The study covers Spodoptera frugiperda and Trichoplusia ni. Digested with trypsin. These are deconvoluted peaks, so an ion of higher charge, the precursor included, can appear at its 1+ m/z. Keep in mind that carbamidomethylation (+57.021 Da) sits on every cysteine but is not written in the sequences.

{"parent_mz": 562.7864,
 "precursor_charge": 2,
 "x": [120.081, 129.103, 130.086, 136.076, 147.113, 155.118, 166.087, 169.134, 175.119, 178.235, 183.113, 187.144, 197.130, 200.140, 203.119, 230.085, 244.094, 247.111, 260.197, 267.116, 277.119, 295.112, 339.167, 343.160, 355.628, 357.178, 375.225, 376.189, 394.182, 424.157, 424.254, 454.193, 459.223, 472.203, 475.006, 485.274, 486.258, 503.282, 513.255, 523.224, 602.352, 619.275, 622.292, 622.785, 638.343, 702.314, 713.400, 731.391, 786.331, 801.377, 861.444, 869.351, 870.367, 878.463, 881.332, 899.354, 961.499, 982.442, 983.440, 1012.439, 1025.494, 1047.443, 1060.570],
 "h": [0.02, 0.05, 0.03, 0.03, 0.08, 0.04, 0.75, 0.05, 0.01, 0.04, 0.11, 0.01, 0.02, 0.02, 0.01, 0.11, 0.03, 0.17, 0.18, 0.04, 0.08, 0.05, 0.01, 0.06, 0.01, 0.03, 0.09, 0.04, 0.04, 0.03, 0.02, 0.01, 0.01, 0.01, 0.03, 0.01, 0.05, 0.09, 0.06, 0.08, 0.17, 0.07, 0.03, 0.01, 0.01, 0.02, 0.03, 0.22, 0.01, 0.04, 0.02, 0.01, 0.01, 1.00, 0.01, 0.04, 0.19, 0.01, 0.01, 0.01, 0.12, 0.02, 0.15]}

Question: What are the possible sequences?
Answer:
  VM[Oxidation]FEVQDLK | secure

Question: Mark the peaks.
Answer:
| m/z | ion |
|---|---|
| 878.46 | y7 |
| 731.39 | y6 |
| 961.50 | y8-64 |
| 260.20 | y2 |
| 247.11 | b2 |
| 602.35 | y5 |
| 1025.49 | y8 |
| 183.11 | b2-64 |
| 503.28 | y4 |
| 375.23 | y3 |
| 147.11 | y1 |
| 523.22 | b4 |
| 277.12 | internal FE |
| 513.26 | y8^2 |
| 343.16 | internal VQD |
| 129.10 | y1-18 |
| 486.26 | y4-17 |
| 295.11 | internal M[Oxidation]F |
| 801.38 | b7-64 |
| 376.19 | internal FEV |
| 394.18 | b3 |
| 267.12 | internal M[Oxidation]F-28 |
| 357.18 | internal EVQ |
| 130.09 | y1-17 |
| 622.29 | b5 |
| 424.16 | internal M[Oxidation]FE |
| 244.09 | internal QD |
| 120.08 | F immonium |
| 861.44 | y7-17 |
| 485.27 | y4-18 |
| 459.22 | b4-64 |
| 472.20 | internal EVQD |
| 339.17 | internal EVQ-18 |

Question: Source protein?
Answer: Dynein heavy chain, cytoplasmic (LOC118274050, A0A9R0EEP0, Spodoptera frugiperda), residues 2343 to 2351; it is shared, with other genes numbering 2.

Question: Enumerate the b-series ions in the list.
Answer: b2, b3, b4 and b5.

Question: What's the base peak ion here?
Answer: Ion: y7. m/z: 878.463. Corresponds to the last 7 residues (FEVQDLK), charge 1+.